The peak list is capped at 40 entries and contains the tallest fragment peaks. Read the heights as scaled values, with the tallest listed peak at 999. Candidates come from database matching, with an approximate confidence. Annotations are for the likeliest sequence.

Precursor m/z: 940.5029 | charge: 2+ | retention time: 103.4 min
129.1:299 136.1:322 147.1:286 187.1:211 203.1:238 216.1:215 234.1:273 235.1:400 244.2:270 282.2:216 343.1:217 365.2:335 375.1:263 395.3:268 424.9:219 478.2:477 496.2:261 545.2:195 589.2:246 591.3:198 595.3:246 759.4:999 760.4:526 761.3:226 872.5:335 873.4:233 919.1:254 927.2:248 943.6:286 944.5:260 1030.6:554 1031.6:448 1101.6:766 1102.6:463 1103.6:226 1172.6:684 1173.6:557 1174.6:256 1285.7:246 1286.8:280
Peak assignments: 759.4 [y7]; 1101.6 [y11]; 1172.6 [y12]; 1173.6 [y12 iso1]; 1030.6 [y10]; 760.4 [y7 iso1]; 478.2 [y4]; 1102.6 [y11 iso1]; 1031.6 [y10 iso1]; 235.1 [b2]; 365.2 [y3]; 872.5 [y8]; 129.1 [y1-18]; 943.6 [y9]; 147.1 [y1]; 234.1 [y2]; 496.2 [a5]; 595.3 [b6]; 1285.7 [y13]; 873.4 [y8 iso1]; 216.1 [y2-18]; 591.3 [y5]
Hits:
  YAVCSALAASALPALIMSK	confident, 99%
Molecular formula: C84H142N20O24S2 | Precursor mass error: -1.9 ppm | Explained intensity: 67% | Cleavages seen: 13 of 18 | Neutral mass: 1878.991 Da | Stretches of unproven order: Y1-A2, V3-A6, P13-A14

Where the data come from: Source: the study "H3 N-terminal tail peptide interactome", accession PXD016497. Taxonomy: Xenopus laevis. Sample details: material: egg extract; extract: biotinylated H3.3 N-terminal tail peptide pull-down, streptavidin beads. The enzyme used for digestion was trypsin. For these measurements the instrument was Orbitrap Fusion and fragmentation was done by HCD. Fragment masses are of low resolution, good to about 0.5 m/z.